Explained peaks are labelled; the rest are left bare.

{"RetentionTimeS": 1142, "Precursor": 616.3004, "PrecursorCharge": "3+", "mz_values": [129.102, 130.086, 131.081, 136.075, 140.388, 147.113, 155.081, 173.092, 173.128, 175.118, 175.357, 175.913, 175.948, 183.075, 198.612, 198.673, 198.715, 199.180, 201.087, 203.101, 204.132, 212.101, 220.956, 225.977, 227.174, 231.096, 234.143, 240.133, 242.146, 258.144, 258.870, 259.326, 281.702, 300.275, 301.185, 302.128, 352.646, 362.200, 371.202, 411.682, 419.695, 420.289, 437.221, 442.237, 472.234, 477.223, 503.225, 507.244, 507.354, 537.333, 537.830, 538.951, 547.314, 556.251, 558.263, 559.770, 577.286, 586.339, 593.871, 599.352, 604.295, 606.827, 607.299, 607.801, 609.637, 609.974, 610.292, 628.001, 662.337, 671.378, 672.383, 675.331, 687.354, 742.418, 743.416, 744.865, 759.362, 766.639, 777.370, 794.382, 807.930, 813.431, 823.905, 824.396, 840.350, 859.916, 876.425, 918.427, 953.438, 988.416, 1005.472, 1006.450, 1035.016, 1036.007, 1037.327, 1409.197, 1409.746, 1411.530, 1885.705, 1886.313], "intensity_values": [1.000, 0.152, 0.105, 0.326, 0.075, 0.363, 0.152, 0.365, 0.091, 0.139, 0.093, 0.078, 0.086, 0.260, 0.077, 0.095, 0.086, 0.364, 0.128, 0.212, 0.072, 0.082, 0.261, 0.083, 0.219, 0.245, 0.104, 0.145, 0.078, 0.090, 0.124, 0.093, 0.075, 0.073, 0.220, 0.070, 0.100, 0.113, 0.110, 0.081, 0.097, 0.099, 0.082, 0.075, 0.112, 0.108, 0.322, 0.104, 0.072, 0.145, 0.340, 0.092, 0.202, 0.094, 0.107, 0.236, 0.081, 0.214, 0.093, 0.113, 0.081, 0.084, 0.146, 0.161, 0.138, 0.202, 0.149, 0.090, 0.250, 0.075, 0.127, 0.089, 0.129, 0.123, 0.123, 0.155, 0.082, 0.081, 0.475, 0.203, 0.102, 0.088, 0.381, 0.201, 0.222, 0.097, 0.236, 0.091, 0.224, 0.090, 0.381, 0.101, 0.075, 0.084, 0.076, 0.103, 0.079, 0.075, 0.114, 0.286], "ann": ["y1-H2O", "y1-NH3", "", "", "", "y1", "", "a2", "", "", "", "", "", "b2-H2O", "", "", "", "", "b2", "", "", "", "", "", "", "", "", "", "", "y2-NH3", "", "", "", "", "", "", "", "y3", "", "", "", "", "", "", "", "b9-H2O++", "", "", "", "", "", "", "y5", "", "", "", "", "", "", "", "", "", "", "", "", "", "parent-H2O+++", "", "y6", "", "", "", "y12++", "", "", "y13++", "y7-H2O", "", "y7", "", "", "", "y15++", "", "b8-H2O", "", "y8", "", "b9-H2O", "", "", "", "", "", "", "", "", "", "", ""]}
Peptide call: EAGTDNRNIVDDGKSQK, 0.99
PTMs: none | Elemental formula: C73H123N25O31 | Theoretical neutral mass: 1845.8817 Da | Mass error: -1.3 ppm | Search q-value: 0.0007 | Observed mass: 1845.879 Da | Residues whose order the peaks leave open: E1-A2, G3-T4, N6-I9, G13-K14, S15-Q16

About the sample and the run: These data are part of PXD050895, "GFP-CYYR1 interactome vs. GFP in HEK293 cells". Sample: Homo sapiens. Conditions of this sample: strain: HEK293; material: cell lysate; extract: GFP-Trap affinity pull-down. Digestion enzyme: trypsin. Measured on Q Exactive HF-X (HCD).